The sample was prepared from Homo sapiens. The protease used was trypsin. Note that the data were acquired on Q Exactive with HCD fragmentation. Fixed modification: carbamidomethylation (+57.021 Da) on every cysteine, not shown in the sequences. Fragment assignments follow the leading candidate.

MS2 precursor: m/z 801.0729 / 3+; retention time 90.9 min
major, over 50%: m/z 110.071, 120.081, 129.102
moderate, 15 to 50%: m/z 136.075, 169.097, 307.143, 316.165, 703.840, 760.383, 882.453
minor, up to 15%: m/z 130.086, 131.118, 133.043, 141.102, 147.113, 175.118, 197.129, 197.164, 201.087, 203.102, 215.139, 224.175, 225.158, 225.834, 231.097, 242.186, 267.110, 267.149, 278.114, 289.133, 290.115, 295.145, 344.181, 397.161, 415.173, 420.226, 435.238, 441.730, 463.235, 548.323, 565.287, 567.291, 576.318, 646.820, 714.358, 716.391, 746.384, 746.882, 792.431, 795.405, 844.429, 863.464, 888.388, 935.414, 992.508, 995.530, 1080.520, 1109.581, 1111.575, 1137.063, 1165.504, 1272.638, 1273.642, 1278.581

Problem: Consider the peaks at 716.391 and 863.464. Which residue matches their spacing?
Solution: The step is 147.073; phenylalanine (F) has residue mass 147.068 and matches it.

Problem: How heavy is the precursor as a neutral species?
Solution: 2400.197 Da = 3 × (m/z − 1.00728).

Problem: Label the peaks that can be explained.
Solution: y1 at 147.113 | y2 at 307.143 | y3 at 420.226 | y4 at 567.291 | y5 at 714.358 | y7 at 882.453 | y7++ at 441.730 | y8 at 995.530 | y9 at 1109.581 | y10 at 1272.638 | y17++ at 1080.520 | y18++ at 1137.063 | b2 at 242.186 | b6 at 716.391 | b7 at 863.464 | b8 at 992.508 | b9++ at 565.287 | b10++ at 646.820 | b11++ at 703.840 | b12++ at 760.383 | b14++ at 844.429 | y1-H2O at 129.102 | y1-NH3 at 130.086 | y2-H2O at 289.133 | y2-NH3 at 290.115 | b2-H2O at 224.175 | b2-NH3 at 225.158 | precursor-NH3+++ at 795.405 | internal PA-CO at 141.102 | internal PA at 169.097 | internal LT-H2O at 197.129 | internal TE-CO at 203.102 | internal LT at 215.139 | internal TE at 231.097 | internal EH at 267.110 | internal FF-CO at 267.149 | internal YN at 278.114 | internal FF at 295.145 | internal PAF at 316.165 | internal LTE at 344.181 | internal HYN at 415.173 | internal PAFF at 463.235 | internal PAFFL at 576.318 | imm H at 110.071 | imm F at 120.081 | imm C(cam) at 133.043 | imm Y at 136.075 | y10 iso1 at 1273.642

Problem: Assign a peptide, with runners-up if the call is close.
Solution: KLTELMFEHYNIPAFFLCK, near certain, 99%

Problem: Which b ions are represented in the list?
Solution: b2, b6, b7, b8, b9, b10, b11, b12 and b14.

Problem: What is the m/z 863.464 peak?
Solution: mz=863.464; ion=b7; description=the first 7 residues (KLTELMF), charge 1+